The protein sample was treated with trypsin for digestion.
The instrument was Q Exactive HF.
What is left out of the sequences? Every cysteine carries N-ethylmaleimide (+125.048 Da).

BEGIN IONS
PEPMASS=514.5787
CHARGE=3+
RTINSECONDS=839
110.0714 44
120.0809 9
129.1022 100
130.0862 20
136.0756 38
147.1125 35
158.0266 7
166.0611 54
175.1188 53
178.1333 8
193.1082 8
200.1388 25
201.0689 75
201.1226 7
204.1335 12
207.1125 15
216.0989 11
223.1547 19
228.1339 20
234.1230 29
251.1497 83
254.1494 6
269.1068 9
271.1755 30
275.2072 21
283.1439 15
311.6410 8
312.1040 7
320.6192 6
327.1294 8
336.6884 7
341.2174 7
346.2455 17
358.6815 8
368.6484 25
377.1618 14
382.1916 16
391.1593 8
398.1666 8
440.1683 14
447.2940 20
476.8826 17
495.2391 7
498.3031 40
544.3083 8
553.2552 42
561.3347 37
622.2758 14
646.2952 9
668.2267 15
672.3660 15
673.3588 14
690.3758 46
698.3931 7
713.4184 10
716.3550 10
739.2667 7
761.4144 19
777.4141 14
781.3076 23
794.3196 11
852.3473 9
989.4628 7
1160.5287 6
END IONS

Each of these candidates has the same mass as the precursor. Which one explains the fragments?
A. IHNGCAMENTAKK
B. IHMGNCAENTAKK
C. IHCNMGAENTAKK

Choice B, IHMGNCAENTAKK. Matching b and y ions: 9 for A, 17 for B and 12 for C.

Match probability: 99%
Fragment ions:
y1-H2O: 129.10
b2: 251.15
y6: 690.38
immonium H: 110.07
b5: 553.26
y5: 561.33
y1: 147.11
int. AK: 200.14
b6: 781.31
y2: 275.21
y4: 447.29
y1-NH3: 130.09
a2: 223.15
y7: 761.41
y3: 346.25
y12+++: 476.88
b3: 382.19
y6-H2O: 672.37
int. HMGN: 440.17
int. NT: 216.10
b7: 852.35
int. HM: 269.11
y11++: 646.30
b6++: 391.16
y5-NH3: 544.31
y8++: 495.24
y6-H2O++: 336.69
y8: 989.46
y10: 1160.53